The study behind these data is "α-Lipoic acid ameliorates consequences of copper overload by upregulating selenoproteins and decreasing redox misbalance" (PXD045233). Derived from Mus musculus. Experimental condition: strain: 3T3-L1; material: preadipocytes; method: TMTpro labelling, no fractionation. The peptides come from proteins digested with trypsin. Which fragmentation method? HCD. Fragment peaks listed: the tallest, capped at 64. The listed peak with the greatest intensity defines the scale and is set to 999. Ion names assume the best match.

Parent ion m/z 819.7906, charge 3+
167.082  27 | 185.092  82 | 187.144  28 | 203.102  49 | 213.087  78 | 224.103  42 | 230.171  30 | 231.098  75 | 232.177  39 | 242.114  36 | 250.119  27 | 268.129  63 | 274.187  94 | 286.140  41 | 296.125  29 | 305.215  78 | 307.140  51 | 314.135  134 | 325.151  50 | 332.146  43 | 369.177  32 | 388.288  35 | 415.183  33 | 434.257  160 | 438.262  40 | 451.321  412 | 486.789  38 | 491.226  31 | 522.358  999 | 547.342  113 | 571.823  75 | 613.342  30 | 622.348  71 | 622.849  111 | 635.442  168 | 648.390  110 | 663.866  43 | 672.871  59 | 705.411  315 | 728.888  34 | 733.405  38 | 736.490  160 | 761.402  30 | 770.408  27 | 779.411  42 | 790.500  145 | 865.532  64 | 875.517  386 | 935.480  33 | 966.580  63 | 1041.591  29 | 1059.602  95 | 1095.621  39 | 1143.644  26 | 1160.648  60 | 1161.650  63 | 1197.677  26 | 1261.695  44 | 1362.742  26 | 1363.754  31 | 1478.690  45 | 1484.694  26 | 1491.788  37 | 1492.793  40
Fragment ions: 522.358 is y2+, 451.321 is y1+, 875.517 is b6+, 705.411 is b4+, 635.442 is y3+, 736.490 is y4+, 434.257 is b1+, 314.135 is int. TTE-H2O, 547.342 is b2+, 648.390 is b3+, 1059.602 is b8+, 185.092 is int. PS, 213.087 is int. TE-H2O, 305.215 is intact tag, 231.098 is int. TE, 865.532 is y5+, 1161.650 is b9+ 13C, 966.580 is y6+, 268.129 is int. PST-H2O, 1160.648 is b9+, 203.102 is int. TT, 1261.695 is b10+, 332.146 is int. TTE, 224.103 is int. GPS-H2O, 286.140 is int. PST, 1492.793 is b12+ 13C, 1095.621 is y7+, 1491.788 is b12+, 242.114 is int. GPS, 1363.754 is b11+ 13C, 1041.591 is b8-H2O+, 167.082 is int. PS-H2O, 1362.742 is b11+
Matches: {"(+304.21)-EITGIGPSTTTETETIAK(+304.21)": "very strong, 99%"}
Modifications: a TMTpro tag on the N-terminus and a TMTpro tag on K18 | Chemical formula: C94[13C]14H183N21[15N]4O38 | Theoretical neutral mass: 2456.3507 Da | Intensity explained: 75% | Source protein: Vacuolar protein sorting-associated protein 26A (Vps26a, P40336) | Species: Mus musculus | Precursor neutral mass: 2456.350 Da | Residues the ladder does not order: I5-G6, P7-S8